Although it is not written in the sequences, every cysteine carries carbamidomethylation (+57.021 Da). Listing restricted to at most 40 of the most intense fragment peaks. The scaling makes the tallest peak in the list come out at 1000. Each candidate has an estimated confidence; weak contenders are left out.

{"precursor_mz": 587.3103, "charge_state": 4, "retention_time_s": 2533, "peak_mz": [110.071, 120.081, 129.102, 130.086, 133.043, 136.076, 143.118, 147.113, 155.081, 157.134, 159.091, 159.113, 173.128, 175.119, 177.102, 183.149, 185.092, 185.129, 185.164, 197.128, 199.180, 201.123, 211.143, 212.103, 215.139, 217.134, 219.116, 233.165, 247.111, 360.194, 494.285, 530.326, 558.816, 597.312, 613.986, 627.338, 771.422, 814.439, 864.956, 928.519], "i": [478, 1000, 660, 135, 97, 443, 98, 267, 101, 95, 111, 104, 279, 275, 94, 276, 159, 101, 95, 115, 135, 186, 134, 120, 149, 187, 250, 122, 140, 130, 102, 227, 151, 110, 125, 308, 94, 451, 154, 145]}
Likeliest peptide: QTFLQTSTSVHELAQRLSGSR
Estimated probability: 90%
Mods: none | Chemical formula: C99H164N32O34 | Monoisotopic mass: 2345.2088 Da | Matched intensity: 36% | Neutral mass: 2345.212 Da | Stretches of unproven order: Q1-Q5, S7-V10, L13-S20
Fragment annotation: 175.12 y1+ | 494.29 y9++ | 558.82 y10++ | 627.34 y11++ | 814.44 y15++ | 864.96 y16++ | 212.10 b2-H2O+ | 110.07 immonium H | 120.08 immonium F

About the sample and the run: The sample: run type: standard. Fragment ions were generated by HCD. No biological sample was used; the peptides were synthesised.